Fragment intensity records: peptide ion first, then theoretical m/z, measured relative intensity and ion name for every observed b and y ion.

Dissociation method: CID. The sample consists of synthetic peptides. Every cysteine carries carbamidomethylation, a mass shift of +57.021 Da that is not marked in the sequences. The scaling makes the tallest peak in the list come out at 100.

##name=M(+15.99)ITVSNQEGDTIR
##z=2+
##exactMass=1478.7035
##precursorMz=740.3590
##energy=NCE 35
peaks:
261.127   17 (b2)
288.203   3 (y2)
345.674   3 (y6++)
362.174   11 (b3)
389.251   12 (y3)
461.243   8 (b4)
504.278   6 (y4)
510.241   1 (y9++)
548.275   7 (b5)
561.299   26 (y5)
610.299   8 (y11++)
662.318   3 (b6)
666.841   1 (y12++)
690.342   25 (y6)
790.376   5 (b7)
818.400   12 (y7)
919.419   7 (b8)
932.443   23 (y8)
976.440   2 (b9)
1019.475   100 (y9)
1091.467   6 (b10)
1118.544   34 (y10)
1192.515   2 (b11)
1219.591   54 (y11)
1305.599   5 (b12)
END

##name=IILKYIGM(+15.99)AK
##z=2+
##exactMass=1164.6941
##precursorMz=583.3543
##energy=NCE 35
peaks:
218.150   3 (y2)
227.175   26 (b2)
340.259   9 (b3)
365.185   3 (y3)
413.728   12 (y7++)
422.207   19 (y4)
468.354   6 (b4)
470.270   84 (y8++)
474.783   1 (b8++)
526.812   16 (y9++)
535.291   28 (y5)
631.418   12 (b5)
698.354   100 (y6)
744.502   11 (b6)
801.523   3 (b7)
826.449   40 (y7)
939.533   49 (y8)
948.559   3 (b8)
1019.596   5 (b9)
1052.617   1 (y9)
END

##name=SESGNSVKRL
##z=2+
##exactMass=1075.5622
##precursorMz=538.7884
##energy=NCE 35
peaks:
217.082   10 (b2)
288.203   12 (y2)
304.114   2 (b3)
358.724   2 (y6++)
387.235   7 (y7++)
416.298   13 (y3)
430.751   100 (y8++)
473.241   17 (b9++)
475.178   2 (b5)
495.272   5 (y9++)
515.366   10 (y4)
602.398   12 (y5)
661.279   2 (b7)
716.441   5 (y6)
773.463   9 (y7)
860.495   24 (y8)
END

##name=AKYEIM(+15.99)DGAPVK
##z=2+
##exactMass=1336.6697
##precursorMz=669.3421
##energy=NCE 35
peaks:
200.139   7 (b2)
246.181   1 (y2)
293.663   3 (y6++)
343.234   29 (y3)
363.203   12 (b3)
414.271   4 (y4)
423.723   2 (y8++)
462.710   1 (b8++)
471.293   43 (y5)
492.245   8 (b4)
546.755   2 (b10++)
569.776   5 (y10++)
586.320   12 (y6)
596.289   3 (b11++)
605.329   18 (b5)
633.824   12 (y11++)
733.355   30 (y7)
752.365   4 (b6)
846.439   37 (y8)
867.392   39 (b7)
924.413   9 (b8)
975.482   39 (y9)
995.450   34 (b9)
1138.545   100 (y10)
1191.571   16 (b11)
END